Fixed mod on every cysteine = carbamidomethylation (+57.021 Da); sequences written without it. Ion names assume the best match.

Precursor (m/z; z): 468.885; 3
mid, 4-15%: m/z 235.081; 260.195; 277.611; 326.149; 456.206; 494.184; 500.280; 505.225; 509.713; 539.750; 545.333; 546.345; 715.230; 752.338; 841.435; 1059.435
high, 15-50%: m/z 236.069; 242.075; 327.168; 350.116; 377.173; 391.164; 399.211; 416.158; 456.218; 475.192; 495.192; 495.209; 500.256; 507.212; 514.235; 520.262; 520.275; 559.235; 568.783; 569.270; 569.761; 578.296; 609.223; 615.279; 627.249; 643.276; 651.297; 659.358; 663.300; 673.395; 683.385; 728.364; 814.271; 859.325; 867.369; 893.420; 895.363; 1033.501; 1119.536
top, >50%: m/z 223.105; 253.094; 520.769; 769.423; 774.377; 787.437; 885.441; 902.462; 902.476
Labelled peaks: 223.105 (a2), 260.195 (y2), 495.192 (HDNQ internal), 514.235 (DNQR internal), 520.262 (y8²⁺), 545.333 (y4), 569.270 (y9-NH3²⁺), 673.395 (y5), 715.230 (b6-NH3), 769.423 (y6-H2O), 787.437 (y6), 885.441 (y7-NH3), 902.476 (y7)
Match: SYDHDNQRELK
How sure: 99%
Not ruled out: none close
Modifications: none | Chemical formula: C58H89N19O22 | Theoretical neutral mass: 1403.6430 Da | Explained intensity: 30% | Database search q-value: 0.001 | Protein's organism: Escherichia coli | Measured neutral mass: 1403.633 Da

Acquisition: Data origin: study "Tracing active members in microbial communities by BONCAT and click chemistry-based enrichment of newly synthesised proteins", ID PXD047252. Organisms in this study: Saccharomyces cerevisiae and Escherichia coli str. K-12 substr. W3110. Protease used: trypsin. The instrument used was Bruker Daltonics timsTOF series.